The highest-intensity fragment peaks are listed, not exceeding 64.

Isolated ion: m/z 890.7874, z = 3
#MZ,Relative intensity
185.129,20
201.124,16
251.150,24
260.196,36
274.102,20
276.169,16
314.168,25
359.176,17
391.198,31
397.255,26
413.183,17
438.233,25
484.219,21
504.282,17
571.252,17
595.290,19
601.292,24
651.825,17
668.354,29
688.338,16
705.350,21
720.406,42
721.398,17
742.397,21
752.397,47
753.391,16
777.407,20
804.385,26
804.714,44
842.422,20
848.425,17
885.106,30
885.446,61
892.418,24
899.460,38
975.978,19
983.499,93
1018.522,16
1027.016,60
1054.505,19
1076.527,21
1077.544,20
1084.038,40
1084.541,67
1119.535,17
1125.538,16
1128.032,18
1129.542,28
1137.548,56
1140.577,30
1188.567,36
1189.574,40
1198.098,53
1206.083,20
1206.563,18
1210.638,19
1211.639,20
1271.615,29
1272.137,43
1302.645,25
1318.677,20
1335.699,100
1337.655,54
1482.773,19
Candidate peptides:
1. KFDLNSPWEAFPAYRQPPEHLK, high, 99%
Modified residues: none; Calculated mass: 2669.3391 Da; Precursor error: +0.5 ppm; Matched intensity: 59%; Cleavages seen: 12 of 21; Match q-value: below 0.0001; Source protein: NADH dehydrogenase [ubiquinone] iron-sulfur protein 3, mitochondrial (Ndufs3, D3ZG43); Stretches of unproven order: P7-E9, P12-Q16, P17-E19, L21-K22
Peak labels: 260.196 y2 | 397.255 y3 | 720.406 y6 | 1335.699 y11 | 668.354 y11²⁺ | 1482.773 y12 | 777.407 y13²⁺ | 983.499 y16²⁺ | 1027.016 y17²⁺ | 1084.038 y18²⁺ | 1140.577 y19²⁺ | 1198.098 y20²⁺ | 1271.615 y21²⁺ | 276.169 b2 | 391.198 b3 | 504.282 b4 | 705.350 b6 | 1188.567 b10 | 975.978 b16²⁺ | 1137.548 b19²⁺ | 1206.083 b20²⁺ | 1318.677 y11-NH3 | 1189.574 y20-NH3²⁺ | 601.292 b5-NH3 | 688.338 b6-NH3 | 885.106 precursor-NH3³⁺ | 251.150 internal-HL | 413.183 internal-PWE | 484.219 internal-PWEA | 885.446 precursor-NH3³⁺ M+1 | 1084.541 y18²⁺ M+1

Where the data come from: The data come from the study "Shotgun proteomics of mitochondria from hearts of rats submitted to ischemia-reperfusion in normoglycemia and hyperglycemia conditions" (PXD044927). Sample species: Rattus norvegicus. Recorded for this sample: material: cardiac mitochondria; treatment: ex vivo ischemia-reperfusion; medium: hyperglycemic Krebs-Henseleit buffer. The peptides come from proteins digested with trypsin. The peptides were measured on Q Exactive HF.